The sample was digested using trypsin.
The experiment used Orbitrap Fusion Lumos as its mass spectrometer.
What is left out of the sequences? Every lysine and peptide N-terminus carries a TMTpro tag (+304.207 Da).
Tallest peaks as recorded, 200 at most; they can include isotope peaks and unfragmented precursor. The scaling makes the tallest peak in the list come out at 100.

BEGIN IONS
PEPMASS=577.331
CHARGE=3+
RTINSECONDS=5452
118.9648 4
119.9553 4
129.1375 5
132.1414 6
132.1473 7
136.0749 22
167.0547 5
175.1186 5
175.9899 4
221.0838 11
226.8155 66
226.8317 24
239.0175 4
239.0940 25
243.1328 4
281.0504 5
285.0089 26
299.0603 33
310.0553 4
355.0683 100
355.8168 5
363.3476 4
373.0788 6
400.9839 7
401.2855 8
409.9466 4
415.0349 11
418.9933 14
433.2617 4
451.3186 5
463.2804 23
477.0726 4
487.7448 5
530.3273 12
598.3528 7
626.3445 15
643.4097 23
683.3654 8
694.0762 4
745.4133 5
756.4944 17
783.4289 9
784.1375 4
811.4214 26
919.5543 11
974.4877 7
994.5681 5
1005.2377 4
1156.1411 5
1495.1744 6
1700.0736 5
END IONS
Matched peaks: 811.42 is b5 | 643.41 is y5 | 463.28 is b2 | 136.07 is imm. Y | 756.49 is y6 | 626.34 is b3 | 530.33 is y4 | 919.55 is y7 | 783.43 is a5 | 401.29 is y3 | 683.37 is b4 | 132.15 is reporter ion | 974.49 is b6 | 598.35 is a3 | 132.14 is reporter ion | 175.12 is y1 | 129.14 is reporter ion
Best hit: TGYGQYLLELLR (confidence 99%)
Mods: only the fixed ones
Explained intensity: 33%
Bond coverage: 9 of 11
Residues whose order the peaks leave open: T1-G2